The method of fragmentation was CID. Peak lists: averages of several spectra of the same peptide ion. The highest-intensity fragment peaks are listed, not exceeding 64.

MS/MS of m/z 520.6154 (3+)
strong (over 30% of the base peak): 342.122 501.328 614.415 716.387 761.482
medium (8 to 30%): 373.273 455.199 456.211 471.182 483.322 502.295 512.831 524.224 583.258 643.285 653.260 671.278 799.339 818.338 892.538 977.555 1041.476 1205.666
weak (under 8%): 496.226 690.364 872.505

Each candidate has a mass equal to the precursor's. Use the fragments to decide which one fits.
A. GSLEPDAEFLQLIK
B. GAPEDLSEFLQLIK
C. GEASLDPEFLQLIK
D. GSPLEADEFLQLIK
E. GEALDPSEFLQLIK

Answer B: GAPEDLSEFLQLIK. b and y ions with a match: 5 for A, 9 for B, 5 for C, 6 for D and 7 for E.

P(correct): 0.99
Peaks accounted for: 761.482 (y6), 614.415 (y5), 501.328 (y4), 342.122 (internal PED), 716.387 (y12++), 671.278 (internal PEDLSE), 977.555 (y8), 483.322 (y4-H2O), 502.295 (internal FLQL), 583.258 (b6), 373.273 (y3), 1205.666 (y10), 799.339 (b8), 1041.476 (b10-H2O), 872.505 (y7-H2O)